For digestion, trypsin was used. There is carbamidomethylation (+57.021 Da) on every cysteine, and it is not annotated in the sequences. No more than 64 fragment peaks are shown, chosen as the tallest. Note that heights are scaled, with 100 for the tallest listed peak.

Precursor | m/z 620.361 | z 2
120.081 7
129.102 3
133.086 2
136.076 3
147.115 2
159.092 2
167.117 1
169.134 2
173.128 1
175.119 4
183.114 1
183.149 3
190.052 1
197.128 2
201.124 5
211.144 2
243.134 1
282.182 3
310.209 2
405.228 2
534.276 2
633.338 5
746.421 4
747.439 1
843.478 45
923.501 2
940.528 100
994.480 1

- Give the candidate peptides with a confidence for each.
  LSVPPLVEVMR
How sure: firm, 99%

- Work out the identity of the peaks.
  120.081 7 n/a
129.102 3 n/a
133.086 2 n/a
136.076 3 n/a
147.115 2 n/a
159.092 2 n/a
167.117 1 n/a
169.134 2 int. VP-CO
173.128 1 a2
175.119 4 y1
183.114 1 b2-H2O
183.149 3 int. PL-CO
190.052 1 n/a
197.128 2 int. VP
201.124 5 b2
211.144 2 int. PL
243.134 1 n/a
282.182 3 b3-H2O
310.209 2 n/a
405.228 2 y3
534.276 2 y4
633.338 5 y5
746.421 4 y6
747.439 1 n/a
843.478 45 y7
923.501 2 y8-NH3
940.528 100 y8
994.480 1 n/a

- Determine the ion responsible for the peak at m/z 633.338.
  For m/z 633.338, the assignment is y5: the last 5 residues (VEVMR), charge 1+.

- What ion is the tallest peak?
  The peak at m/z 940.528 is the ion y8, which here means the last 8 residues (PPLVEVMR), charge 1+.

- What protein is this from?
  Basal cell adhesion molecule (BCAM, P50895), residues 35 to 45.

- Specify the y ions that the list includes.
  y1, y3, y4, y5, y6, y7 and y8.